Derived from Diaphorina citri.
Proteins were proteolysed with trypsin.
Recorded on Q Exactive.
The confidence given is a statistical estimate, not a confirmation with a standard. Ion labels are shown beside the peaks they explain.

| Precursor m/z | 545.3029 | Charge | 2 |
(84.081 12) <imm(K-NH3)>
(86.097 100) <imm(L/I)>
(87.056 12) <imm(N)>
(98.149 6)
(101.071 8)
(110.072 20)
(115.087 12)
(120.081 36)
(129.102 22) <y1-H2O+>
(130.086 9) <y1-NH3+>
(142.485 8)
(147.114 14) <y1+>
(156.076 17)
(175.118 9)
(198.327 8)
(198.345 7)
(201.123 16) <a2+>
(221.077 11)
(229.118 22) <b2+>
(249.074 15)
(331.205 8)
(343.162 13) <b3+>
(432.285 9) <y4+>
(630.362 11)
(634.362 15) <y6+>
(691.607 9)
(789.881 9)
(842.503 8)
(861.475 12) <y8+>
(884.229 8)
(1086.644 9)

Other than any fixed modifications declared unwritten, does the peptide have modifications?
None.

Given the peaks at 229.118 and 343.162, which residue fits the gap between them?
Measured gap 114.044 versus residue mass 114.043: a match to asparagine (N).

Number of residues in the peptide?
10 residues in total.

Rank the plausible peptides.
LDNLMALATK
Certainty: near certain, 99%
Alternatives: none

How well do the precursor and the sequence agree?
Error +1.2 ppm vs. calculated m/z 545.3023.

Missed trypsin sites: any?
Count: 0.

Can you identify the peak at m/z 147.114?
What appears at m/z 147.114 is y1+, namely the last residue (K), charge 1+.

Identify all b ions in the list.
b2 and b3.